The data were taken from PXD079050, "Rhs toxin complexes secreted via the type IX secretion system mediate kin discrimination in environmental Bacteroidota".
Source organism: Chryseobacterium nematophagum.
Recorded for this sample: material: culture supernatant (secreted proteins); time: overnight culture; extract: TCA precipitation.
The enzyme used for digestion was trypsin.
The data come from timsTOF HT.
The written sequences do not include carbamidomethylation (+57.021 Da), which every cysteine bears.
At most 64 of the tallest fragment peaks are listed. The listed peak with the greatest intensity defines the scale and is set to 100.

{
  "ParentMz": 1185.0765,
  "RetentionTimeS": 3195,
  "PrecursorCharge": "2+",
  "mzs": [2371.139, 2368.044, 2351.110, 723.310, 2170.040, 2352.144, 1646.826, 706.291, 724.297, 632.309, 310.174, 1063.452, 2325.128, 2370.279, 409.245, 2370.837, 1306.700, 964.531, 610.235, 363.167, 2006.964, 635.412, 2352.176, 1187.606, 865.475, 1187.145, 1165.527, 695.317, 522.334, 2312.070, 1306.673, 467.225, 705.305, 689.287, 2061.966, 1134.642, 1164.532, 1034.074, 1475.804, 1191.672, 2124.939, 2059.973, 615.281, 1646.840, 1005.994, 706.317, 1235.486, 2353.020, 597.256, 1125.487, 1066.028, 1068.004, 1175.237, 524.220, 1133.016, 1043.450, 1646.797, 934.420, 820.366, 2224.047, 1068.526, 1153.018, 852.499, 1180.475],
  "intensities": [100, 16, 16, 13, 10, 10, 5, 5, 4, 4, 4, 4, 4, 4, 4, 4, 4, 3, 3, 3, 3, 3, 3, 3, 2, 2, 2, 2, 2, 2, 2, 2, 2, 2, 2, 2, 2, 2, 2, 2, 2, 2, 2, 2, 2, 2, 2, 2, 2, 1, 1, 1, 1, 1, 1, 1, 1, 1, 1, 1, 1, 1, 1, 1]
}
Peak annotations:
* 310.174 = y2 +YK
* 409.245 = y3 +V
* 522.334 = y4 +I
* 635.412 = y5 +L
* 865.475 = y7 +DD
* 964.531 = y8 +V
* 1134.642 = y10 +GI
* 1191.672 = y11 +G
* 1306.700 = y12 +N(deam)
* 1646.826 = y15 +PNE
* 2006.964 = y18 +SCL
* 2170.040 = y19 +Y
* 363.167 = b3 +AQY
* 610.235 = b5 +SC
* 723.310 = b6 +L
* 820.366 = b7 +P
* 934.420 = b8 +N
* 1063.452 = b9 +E
* 1235.486 = b11 +N(deam)G
* 2059.973 = b19
* 705.305 = b6-H2O
* 706.291 = b6-NH3
* 695.317 = a6
* 524.220 = internal YSCL
Possible sequences: {"AQYSCLPNEN(deam)GGIVDDLIVYK": "firm"}
Molecular formula: C104H161N25O36S
Theoretical neutral mass: 2368.1257 Da
Bonds covered: 15 of 20
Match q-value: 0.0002
Source protein: Aminomethyltransferase (gcvT, A0A3M7LE30)
Neutral mass: 2368.138 Da